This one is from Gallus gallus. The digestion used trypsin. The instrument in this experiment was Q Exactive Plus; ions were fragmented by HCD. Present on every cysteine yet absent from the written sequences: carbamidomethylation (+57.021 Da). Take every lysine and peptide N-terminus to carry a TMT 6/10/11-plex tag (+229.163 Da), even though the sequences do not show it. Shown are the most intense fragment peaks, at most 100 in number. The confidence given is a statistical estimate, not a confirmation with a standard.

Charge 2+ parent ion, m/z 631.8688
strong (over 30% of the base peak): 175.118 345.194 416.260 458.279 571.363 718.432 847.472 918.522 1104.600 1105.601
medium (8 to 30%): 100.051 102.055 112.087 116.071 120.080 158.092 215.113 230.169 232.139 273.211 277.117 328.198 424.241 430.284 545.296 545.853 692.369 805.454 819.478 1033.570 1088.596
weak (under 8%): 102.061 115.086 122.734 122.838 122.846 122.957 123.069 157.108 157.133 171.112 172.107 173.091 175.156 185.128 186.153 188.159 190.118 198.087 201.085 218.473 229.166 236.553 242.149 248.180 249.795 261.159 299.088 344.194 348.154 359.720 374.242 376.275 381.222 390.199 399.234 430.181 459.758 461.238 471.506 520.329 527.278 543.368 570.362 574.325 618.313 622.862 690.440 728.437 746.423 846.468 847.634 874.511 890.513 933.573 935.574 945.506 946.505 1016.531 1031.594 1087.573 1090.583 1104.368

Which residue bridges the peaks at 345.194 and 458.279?
Observed difference: 113.085. Matching residue: leucine or isoleucine (L/I). Residue mass: 113.084.

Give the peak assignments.
mz,ion
175.118,y1
232.139,y2
416.260,y4
692.369,y6
805.454,y7
345.194,b1
458.279,b2
571.363,b3
718.432,b4
847.472,b5
1031.594,b7
157.108,y1-18
158.092,y1-17
215.113,y2-17
328.198,y3-17
399.234,y4-17
430.284,a2
543.368,a3
690.440,a4
819.478,a5
622.862,p-18^2
157.133,internal AL-28
171.112,internal LG
173.091,internal EA-28
185.128,internal AL
201.085,internal EA
242.149,internal ALG
261.159,internal LF
277.117,internal FE
348.154,internal FEA
374.242,internal LLF
390.199,internal LFE
461.238,internal LFEA
102.055,imm E
112.087,imm R-17
120.080,imm F
230.169,tag ion

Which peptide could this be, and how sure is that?
DLLFEALGR
Confidence in the match: 0.99

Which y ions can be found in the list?
y1, y2, y4, y6 and y7.

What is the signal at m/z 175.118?
At m/z 175.118: y1, corresponding to the last residue (R), charge 1+.

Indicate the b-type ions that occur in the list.
b1, b2, b3, b4, b5 and b7.